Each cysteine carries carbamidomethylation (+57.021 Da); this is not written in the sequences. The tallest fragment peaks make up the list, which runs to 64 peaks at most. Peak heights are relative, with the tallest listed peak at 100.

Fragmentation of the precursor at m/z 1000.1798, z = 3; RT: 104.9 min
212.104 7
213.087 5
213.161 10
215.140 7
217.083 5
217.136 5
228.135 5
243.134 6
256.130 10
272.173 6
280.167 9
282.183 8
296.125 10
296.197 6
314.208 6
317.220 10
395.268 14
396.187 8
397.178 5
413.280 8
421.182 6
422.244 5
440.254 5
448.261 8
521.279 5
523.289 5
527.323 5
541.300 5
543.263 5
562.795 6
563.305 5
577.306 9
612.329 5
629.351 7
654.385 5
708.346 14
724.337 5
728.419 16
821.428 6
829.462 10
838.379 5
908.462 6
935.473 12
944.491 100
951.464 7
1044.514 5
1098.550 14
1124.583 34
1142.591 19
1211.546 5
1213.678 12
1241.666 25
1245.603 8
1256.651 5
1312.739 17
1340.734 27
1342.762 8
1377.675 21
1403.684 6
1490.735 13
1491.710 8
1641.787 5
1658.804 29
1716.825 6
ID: IRDIMVTDPTVVPASGTFYNLMEMLGK (confidence 99%)
Mods: none; Molecular formula: C133H216N32O40S3; Error: +5.4 ppm; From protein: CBS domain-containing protein (KsCSTR_14440, Q1Q1B0); Protein positions: 3-29; Organism: Kuenenia stuttgartiensis; Measured neutral mass: 2997.518 Da; Stretches of unproven order: I1-M5, P13-A14, G16-T17, L25-K27
Peaks accounted for: {"213.087": "internal DP", "217.083": "internal TD", "228.135": "internal NL", "256.130": "internal PAS", "296.197": "internal VVP", "317.220": "y3", "448.261": "y4", "521.279": "b9^2", "562.795": "b10-18^2", "577.306": "y5", "612.329": "b5-17", "629.351": "b5", "708.346": "y6", "728.419": "b6", "821.428": "y7", "829.462": "b7", "935.473": "y8", "944.491": "b8", "1098.550": "y9", "1124.583": "b10-18", "1142.591": "b10", "1241.666": "b11", "1245.603": "y10", "1312.739": "a12", "1340.734": "b12", "1403.684": "y12", "1490.735": "y13", "1641.787": "y15-17", "1658.804": "y15"}

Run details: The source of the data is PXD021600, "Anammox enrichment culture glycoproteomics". The study's record names Candidatus Kuenenia stuttgartensis and Candidatus Brocadia sapporoensis. Sample conditions: material: enrichment culture biomass. Protease: trypsin. For these measurements the instrument was Q Exactive and fragmentation was done by HCD.